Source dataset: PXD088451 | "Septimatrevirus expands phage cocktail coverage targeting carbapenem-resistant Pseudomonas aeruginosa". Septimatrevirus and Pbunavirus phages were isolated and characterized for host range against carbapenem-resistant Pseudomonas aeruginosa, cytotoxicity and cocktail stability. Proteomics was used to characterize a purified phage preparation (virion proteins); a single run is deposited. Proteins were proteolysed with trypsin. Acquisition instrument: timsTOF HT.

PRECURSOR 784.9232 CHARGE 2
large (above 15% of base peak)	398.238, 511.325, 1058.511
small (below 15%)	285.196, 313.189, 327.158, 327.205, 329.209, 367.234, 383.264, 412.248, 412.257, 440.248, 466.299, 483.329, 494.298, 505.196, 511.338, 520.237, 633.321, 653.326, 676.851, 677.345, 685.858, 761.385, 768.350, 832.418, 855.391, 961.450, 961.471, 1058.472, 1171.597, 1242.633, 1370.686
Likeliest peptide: VVQALPEAQLNDSGK
Confidence: very strong
Molecular formula: C67H113N19O24
Cleavages seen: 9 of 14
Measured neutral mass: 1567.832 Da
Order not fixed by the main ion series: N11-K15
Matched peaks:
ion	m/z
internal-QAL	313.189
b(3)	327.205
b(4)	398.238
internal-VQAL	412.257
a(5)	483.329
b(5)-NH3	494.298
b(5)	511.325
y(5)	520.237
y(6)	633.321
internal-PEAQLN	653.326
y(13)-H2O 2+	676.851
y(13)-NH3 2+	677.345
y(13) 2+	685.858
y(7)	761.385
y(8)	832.418
y(9)	961.450
y(10)	1058.511
y(11)	1171.597
y(12)	1242.633
y(13)	1370.686